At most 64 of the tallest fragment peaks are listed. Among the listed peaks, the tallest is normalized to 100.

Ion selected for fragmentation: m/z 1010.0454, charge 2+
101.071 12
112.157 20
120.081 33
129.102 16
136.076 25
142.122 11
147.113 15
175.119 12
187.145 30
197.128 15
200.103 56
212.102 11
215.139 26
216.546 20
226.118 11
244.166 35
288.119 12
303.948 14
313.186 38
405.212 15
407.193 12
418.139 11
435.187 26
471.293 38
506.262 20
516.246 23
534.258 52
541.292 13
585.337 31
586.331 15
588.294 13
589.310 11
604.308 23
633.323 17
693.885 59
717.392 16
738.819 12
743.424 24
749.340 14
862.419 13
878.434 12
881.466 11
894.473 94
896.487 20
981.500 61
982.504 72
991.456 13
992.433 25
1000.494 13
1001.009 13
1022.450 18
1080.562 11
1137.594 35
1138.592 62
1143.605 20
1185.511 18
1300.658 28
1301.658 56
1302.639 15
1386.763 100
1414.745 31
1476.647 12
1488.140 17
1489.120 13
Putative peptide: ATDFVVPGPGKVEITYTPK (0.90)
Mods: none | Molecular formula: C94H147N21O28 | Calculated monoisotopic mass: 2018.0724 Da | Precursor error: +1.9 ppm | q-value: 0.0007 | From protein: Isocitrate dehydrogenase [NADP] cytoplasmic (Idh1, O88844) | Species: Mus musculus | Order not shown by the fragments: A1-D3, P7-T17
Annotation:
1386.763 → y13
693.885 → y13²⁺
534.258 → b5
244.166 → y2
120.081 → F immonium
435.187 → b4
136.076 → Y immonium
743.424 → y14²⁺
516.246 → b5-H2O
506.262 → a5
633.323 → b6
129.102 → y1-H2O
147.113 → y1
288.119 → b3
407.193 → a4
212.102 → GPG internal

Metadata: The sample originates from Mus musculus. Sample details: genotype: wild type; health: healthy. Protease: trypsin. The instrument was Q Exactive HF-X, and the fragmentation method was HCD.